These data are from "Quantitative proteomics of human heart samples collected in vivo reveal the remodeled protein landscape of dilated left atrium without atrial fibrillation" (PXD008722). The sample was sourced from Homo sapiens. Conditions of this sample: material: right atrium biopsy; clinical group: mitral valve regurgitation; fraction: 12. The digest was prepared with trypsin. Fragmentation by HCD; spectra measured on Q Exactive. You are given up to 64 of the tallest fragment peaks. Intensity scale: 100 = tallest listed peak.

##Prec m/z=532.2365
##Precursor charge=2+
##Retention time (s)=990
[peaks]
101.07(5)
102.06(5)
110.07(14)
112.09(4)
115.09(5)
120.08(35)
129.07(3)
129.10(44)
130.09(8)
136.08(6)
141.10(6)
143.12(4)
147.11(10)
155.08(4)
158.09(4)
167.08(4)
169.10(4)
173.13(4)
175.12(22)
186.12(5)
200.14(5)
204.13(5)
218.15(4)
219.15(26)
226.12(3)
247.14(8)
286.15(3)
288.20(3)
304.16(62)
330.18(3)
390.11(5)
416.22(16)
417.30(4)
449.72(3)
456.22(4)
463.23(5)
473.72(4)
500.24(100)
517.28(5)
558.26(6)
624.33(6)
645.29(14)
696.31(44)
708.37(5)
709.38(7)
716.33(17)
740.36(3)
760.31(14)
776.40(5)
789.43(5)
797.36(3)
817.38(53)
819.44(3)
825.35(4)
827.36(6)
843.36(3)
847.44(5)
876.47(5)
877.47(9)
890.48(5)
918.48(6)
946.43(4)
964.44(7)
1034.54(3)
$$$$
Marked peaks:
y1 +R: 175.12
y2 +E: 304.16
b3 +(pyro)-QMM(ox): 390.11
b6 +VRD: 760.31
y1-NH3: 158.09
y2-H2O: 286.15
y4-NH3: 558.26
b6-CH4SO: 696.31
b7-CH4SO: 825.35
p-CH4SO^2+: 500.24
immonium Q: 101.07
immonium E: 102.06
immonium R-NH3: 112.09
Sequence: (pyro)-QMM(ox)VRDER (favoured, 70%); else (pyro)-QM(ox)MVRDER (outside chance, 30%)
The fragments leave the site open.
Protein match: Calumenin (CALU, O43852); Organism: Homo sapiens